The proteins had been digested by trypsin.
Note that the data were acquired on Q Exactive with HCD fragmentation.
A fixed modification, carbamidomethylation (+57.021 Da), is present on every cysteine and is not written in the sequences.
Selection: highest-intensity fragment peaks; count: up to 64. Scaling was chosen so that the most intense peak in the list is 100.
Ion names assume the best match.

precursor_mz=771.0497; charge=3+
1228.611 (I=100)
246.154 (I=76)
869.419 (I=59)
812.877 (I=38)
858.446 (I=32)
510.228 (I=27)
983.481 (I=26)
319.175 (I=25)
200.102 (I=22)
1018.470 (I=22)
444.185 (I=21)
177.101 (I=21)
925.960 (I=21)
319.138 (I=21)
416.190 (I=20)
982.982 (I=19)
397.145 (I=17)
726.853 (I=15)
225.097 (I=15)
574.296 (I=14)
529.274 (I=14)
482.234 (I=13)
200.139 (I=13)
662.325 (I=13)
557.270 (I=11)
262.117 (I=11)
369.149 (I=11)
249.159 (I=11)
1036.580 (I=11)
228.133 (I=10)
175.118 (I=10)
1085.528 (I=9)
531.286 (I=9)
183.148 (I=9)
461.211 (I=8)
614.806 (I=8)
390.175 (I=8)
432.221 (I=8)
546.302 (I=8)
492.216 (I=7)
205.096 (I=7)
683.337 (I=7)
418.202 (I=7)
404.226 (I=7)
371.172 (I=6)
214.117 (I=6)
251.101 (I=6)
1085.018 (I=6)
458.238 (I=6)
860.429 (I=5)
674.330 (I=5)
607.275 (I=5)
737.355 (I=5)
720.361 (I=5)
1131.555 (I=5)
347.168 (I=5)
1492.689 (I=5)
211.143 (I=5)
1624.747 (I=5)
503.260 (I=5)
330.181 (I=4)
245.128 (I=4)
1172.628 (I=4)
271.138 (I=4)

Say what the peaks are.
y1+ (175.12), int. GF-CO (177.10), int. PI-CO (183.15), b3+ (200.10), int. NI-CO (200.14), int. GF (205.10), int. PI (211.14), int. SH (225.10), int. NI (228.13), y2+ (246.15), int. FN (262.12), int. GFN (319.14), a4+ (319.18), b4+ (347.17), int. PIC (371.17), int. AGFN (390.18), int. GDSH (397.15), y4+ (418.20), int. GFNI (432.22), b5-NH3+ (444.19), b5+ (461.21), y5+ (531.29), a6+ (546.30), b6-NH3+ (557.27), b6+ (574.30), y11++ (614.81), y6+ (662.33), y12-H2O++ (674.33), y12++ (683.34), y13++ (726.85), y15++ (812.88), y8+ (858.45), y16++ (869.42), y17++ (925.96), y18++ (982.98), y18++ iso1 (983.48), y9+ (1018.47), y20++ (1085.02), y20++ iso1 (1085.53), y10+ (1131.56), y11+ (1228.61), y15+ (1624.75)

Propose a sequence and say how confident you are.
AAGFNIIGDSHPICPVMLGDAR (99%)